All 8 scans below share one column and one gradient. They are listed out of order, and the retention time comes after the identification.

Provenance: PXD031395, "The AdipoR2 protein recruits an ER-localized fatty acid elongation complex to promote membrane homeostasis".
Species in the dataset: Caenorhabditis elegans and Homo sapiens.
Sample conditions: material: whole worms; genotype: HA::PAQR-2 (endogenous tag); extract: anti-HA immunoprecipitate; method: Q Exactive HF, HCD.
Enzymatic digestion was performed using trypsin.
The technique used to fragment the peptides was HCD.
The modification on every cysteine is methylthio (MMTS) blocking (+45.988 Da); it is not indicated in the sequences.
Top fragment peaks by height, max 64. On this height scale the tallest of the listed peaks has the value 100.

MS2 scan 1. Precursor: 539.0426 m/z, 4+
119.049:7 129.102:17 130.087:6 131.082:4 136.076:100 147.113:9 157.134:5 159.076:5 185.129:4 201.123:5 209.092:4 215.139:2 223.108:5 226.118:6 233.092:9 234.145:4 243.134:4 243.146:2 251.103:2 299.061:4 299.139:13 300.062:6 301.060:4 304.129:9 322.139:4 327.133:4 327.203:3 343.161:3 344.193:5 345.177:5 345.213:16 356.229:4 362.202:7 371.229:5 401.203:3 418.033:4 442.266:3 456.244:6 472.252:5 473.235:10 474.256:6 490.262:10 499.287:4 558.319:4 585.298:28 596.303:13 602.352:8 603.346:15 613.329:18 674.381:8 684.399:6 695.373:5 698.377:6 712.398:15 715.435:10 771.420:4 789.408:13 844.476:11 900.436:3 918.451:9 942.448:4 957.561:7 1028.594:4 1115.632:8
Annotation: 129.102 is y1-H2O | 130.087 is y1-NH3 | 131.082 is int. SA-CO | 136.076 is imm. Y | 147.113 is y1 | 157.134 is int. AL-CO | 159.076 is int. SA | 185.129 is int. AL | 215.139 is int. LE-CO | 223.108 is int. YS-CO | 233.092 is int. YS-H2O | 243.134 is int. LE | 251.103 is int. YS | 299.139 is int. YY-CO | 304.129 is int. YSA-H2O | 322.139 is int. YSA | 327.133 is int. YY | 327.203 is y3-H2O | 345.213 is y3 | 371.229 is b3 | 401.203 is int. SALE | 442.266 is b4 | 456.244 is y4-H2O | 474.256 is y4 | 499.287 is b5 | 558.319 is y10^2 | 596.303 is b6-NH3 | 602.352 is y5 | 613.329 is b6 | 684.399 is a7 | 695.373 is b7-NH3 | 712.398 is b7 | 715.435 is y6 | 844.476 is y7 | 957.561 is y8 | 1028.594 is y9 | 1115.632 is y10
Best candidate: KLEAGNVYYSALEIKEPTK
Confidence in the match: very high, 99%
Other possibilities: n/a
RT: 52.1 min

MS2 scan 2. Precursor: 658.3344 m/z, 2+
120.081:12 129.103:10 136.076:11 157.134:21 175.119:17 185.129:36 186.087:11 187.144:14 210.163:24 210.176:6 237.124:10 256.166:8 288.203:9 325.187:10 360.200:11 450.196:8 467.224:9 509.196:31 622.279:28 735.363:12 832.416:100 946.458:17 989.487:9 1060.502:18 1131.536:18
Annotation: 157.134 is a2 | 175.119 is y1 | 185.129 is b2 | 186.087 is int. AN | 256.166 is b3 | 325.187 is int. NPL | 360.200 is y3 | 467.224 is b5-NH3 | 509.196 is y4 | 622.279 is y5 | 735.363 is y6 | 832.416 is y7 | 946.458 is y8 | 1060.502 is y9 | 1131.536 is y10
Best candidate: LAANNPLLCGQR
Confidence in the match: very high, 99%
Other possibilities: n/a
RT: 53.9 min

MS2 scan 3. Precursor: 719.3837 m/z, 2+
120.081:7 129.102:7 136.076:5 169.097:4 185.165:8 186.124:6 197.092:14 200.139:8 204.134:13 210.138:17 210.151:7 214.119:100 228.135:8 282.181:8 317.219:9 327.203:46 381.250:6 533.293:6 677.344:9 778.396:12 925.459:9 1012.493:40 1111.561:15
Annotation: 120.081 is imm. F | 129.102 is y1-H2O | 186.124 is a2 | 197.092 is b2-NH3 | 200.139 is int. NL-CO | 204.134 is y2 | 214.119 is b2 | 228.135 is int. NL | 317.219 is y3 | 327.203 is b3 | 533.293 is y5 | 677.344 is y7 | 778.396 is y8 | 925.459 is y9 | 1012.493 is y10 | 1111.561 is y11
Best candidate: VNLVSFTGSSEIGK
Confidence in the match: very high, 99%
Other possibilities: n/a
RT: 58.2 min

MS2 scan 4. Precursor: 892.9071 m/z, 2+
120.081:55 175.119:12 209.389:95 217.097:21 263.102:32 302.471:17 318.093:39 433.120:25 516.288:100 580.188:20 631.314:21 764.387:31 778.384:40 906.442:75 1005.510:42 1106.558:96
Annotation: 120.081 is imm. F | 175.119 is y1 | 263.102 is b2 | 318.093 is int. DSD | 433.120 is int. DSDD | 516.288 is y5 | 580.188 is b5 | 631.314 is y6 | 778.384 is y7 | 906.442 is y8 | 1005.510 is y9 | 1106.558 is y10
Best candidate: FDSDDVTVQFDGVNAR
Confidence in the match: very high, 99%
Other possibilities: n/a
RT: 55.5 min

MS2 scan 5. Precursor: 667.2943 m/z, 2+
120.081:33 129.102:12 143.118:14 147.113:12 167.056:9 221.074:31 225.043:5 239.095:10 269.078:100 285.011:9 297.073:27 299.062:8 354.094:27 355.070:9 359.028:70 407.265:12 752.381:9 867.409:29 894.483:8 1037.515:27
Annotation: 120.081 is imm. F | 129.102 is y1-H2O | 147.113 is y1 | 269.078 is a2 | 297.073 is b2 | 354.094 is b3 | 407.265 is y3 | 752.381 is y6 | 867.409 is y7 | 1037.515 is y9
Best candidate: CFGIDSEEFLK
Confidence in the match: very high, 99%
Other possibilities: n/a
RT: 71.8 min

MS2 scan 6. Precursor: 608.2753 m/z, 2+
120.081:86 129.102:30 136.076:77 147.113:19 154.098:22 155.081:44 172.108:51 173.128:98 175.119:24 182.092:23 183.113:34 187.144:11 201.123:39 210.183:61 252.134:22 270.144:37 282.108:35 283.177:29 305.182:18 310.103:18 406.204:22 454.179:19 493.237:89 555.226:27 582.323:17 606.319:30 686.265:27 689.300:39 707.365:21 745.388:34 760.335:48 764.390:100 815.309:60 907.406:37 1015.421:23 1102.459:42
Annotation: 129.102 is y1-H2O | 147.113 is y1 | 173.128 is a2 | 183.113 is b2-H2O | 201.123 is b2 | 270.144 is b3-H2O | 305.182 is y3 | 454.179 is y4 | 555.226 is y5 | 686.265 is y6 | 815.309 is y7 | 1015.421 is y9 | 1102.459 is y10
Best candidate: ISSIEMTCASK
Confidence in the match: very high, 99%
Other possibilities: n/a
RT: 47.8 min

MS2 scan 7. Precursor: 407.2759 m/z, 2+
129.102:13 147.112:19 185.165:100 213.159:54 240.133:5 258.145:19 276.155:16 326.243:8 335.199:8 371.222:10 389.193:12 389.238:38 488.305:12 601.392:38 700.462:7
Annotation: 129.102 is y1-H2O | 147.112 is y1 | 185.165 is a2 | 213.159 is b2 | 258.145 is y2-H2O | 276.155 is y2 | 326.243 is b3 | 389.238 is y3 | 488.305 is y4 | 601.392 is y5 | 700.462 is y6
Best candidate: LVLVLEK
Confidence in the match: very high, 99%
Other possibilities: n/a
RT: 53.1 min

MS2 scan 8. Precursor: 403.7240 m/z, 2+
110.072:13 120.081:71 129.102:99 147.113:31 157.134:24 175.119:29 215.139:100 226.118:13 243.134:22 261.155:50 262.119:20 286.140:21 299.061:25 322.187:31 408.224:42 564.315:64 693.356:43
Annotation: 120.081 is imm. F | 129.102 is y1-H2O | 147.113 is y1 | 215.139 is a2 | 243.134 is b2 | 261.155 is y2 | 262.119 is int. FN | 286.140 is int. EGV | 408.224 is y3 | 564.315 is y5 | 693.356 is y6
Best candidate: LEGVFNK
Confidence in the match: very high, 98%
Other possibilities: n/a
RT: 33.5 min